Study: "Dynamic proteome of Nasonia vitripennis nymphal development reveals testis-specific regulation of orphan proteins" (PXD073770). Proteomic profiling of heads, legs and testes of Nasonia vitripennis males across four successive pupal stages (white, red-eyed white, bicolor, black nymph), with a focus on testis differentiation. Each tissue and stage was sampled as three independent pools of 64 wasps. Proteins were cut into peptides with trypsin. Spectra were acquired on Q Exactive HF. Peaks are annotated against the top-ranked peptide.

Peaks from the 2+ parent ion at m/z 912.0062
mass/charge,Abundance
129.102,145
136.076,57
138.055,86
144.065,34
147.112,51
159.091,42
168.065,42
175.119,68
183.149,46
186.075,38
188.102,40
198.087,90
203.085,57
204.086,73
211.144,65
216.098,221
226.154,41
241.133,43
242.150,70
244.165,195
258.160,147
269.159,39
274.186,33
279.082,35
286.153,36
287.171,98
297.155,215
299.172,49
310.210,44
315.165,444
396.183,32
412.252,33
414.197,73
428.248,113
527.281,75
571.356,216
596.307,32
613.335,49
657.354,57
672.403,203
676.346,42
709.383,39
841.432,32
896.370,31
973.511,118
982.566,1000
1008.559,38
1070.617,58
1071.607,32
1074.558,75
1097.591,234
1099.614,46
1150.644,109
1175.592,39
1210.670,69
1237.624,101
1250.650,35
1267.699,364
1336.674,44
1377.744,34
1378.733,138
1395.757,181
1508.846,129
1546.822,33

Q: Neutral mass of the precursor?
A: 1821.998 Da. Working: subtract the proton mass 1.00728 from the m/z, then multiply by 2.

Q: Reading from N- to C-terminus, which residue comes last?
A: That is arginine (R).

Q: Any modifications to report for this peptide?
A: No, none to report.

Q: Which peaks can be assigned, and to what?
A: 175.119 is y1 +R, 274.186 is y2 +V, 571.356 is y5 +PSI, 672.403 is y6 +T, 982.566 is y9 +PNV, 1097.591 is y10 +D, 1210.670 is y11 +L, 1267.699 is y12 +G, 1395.757 is y13 +Q, 1508.846 is y14 +I, 216.098 is b2 +NT, 315.165 is b3 +V, 428.248 is b4 +I, 613.335 is b6 +QG, 841.432 is b8 +LD, 1377.744 is y13-18, 1378.733 is y13-17, 198.087 is b2-18, 297.155 is b3-18, 596.307 is b6-17, 709.383 is b7-17, 188.102 is a2, 287.171 is a3, 242.150 is int. IQ, 299.172 is int. IQG, 412.252 is int. IQGL, 414.197 is int. QGLD

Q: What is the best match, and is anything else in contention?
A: NTVIQGLDPNVTPSIVR
Match confidence: 99%

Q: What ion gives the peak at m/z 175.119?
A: The peak at m/z 175.119 is assigned to y1, which represents the last residue (R), charge 1+.

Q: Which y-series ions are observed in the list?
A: y1, y2, y5, y6, y9, y10, y11, y12, y13 and y14.

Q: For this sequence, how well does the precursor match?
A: Using the theoretical m/z of 912.0047, one obtains an error of +1.6 ppm.

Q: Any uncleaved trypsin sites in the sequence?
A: No missed sites.